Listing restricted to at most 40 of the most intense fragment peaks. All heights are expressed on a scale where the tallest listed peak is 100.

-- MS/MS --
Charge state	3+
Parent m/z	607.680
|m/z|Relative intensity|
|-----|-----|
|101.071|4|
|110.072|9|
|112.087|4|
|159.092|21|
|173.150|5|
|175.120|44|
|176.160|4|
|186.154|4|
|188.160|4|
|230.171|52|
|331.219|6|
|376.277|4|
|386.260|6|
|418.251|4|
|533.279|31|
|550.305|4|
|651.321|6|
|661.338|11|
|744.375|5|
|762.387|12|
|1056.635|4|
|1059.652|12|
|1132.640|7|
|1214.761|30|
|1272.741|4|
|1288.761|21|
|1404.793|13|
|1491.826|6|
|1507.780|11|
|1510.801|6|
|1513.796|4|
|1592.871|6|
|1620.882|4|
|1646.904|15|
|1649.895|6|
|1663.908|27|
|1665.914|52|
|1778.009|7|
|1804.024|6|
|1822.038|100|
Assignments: 175.120: y1, 1059.652: y6, 1288.761: y8, 331.219: b1, 418.251: b2, 533.279: b3, 661.338: b4, 762.387: b5, 1404.793: b8, 744.375: b5-18, 101.071: Imm-Q, 112.087: Imm-R-17, 159.092: Imm-W, 230.171: intact tag
Ranking: {"[TMT6plex]-TSDQTWVK[TMT6plex]LER": "near certain"}
Elemental formula: C75[13C]8H135N19[15N]2O24
Calculated monoisotopic mass: 1820.0198 Da
Explained intensity: 41%
Cleavages seen: 7 of 10
Neutral mass: 1820.018 Da

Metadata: The specimen is from Homo sapiens. Sample conditions: strain: iPSC line with NKX2-1 GFP and SFTPC tdTomato reporters; material: iPSC-derived alveolar epithelial type 2 cells; genotype: doxycycline-inducible KRAS G12D in AAVS1; extract: whole proteome; tmt mix: doxycycline vs vehicle. Digestion was done with trypsin. These spectra were measured on Q Exactive HF-X. Peaks come from MaxQuant's processed lists, in which most multiply charged fragments are given as 1+.